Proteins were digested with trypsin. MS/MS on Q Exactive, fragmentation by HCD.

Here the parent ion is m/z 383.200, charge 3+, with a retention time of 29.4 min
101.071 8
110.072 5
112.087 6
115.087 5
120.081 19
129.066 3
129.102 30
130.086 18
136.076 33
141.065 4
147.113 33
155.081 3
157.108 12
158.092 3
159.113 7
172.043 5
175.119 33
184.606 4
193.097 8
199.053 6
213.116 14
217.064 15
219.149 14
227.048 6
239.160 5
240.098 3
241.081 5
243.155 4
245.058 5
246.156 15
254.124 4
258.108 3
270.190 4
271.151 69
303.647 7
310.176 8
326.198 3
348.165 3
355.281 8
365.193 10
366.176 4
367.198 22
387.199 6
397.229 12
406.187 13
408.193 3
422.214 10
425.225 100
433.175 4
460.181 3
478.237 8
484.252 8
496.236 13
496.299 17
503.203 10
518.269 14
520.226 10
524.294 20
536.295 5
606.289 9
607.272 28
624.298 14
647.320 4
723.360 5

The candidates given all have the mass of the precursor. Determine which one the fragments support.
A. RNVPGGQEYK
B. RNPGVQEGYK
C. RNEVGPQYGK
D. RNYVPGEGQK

RNPGVQEGYK, choice B. How many b and y ions does each candidate match? 6 for A, 11 for B, 4 for C and 3 for D.

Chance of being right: 99%
Ion assignments: {"immonium Q": 101.071, "immonium R-NH3": 112.087, "y1-H2O+": 129.102, "y1-NH3+": 130.086, "immonium Y": 136.076, "y1+": 147.113, "internal PG": 155.081, "b3++": 184.606, "b4++": 213.116, "internal QE-H2O": 240.098, "a2+": 243.155, "b2-NH3+": 254.124, "internal QE": 258.108, "b2+": 271.151, "y5-H2O++": 303.647, "y2+": 310.176, "y3+": 367.198, "a4+": 397.229, "b4+": 425.225, "y4+": 496.236, "a5+": 496.299, "b5+": 524.294, "y5-H2O+": 606.289, "y5-NH3+": 607.272, "y5+": 624.298, "y6+": 723.360}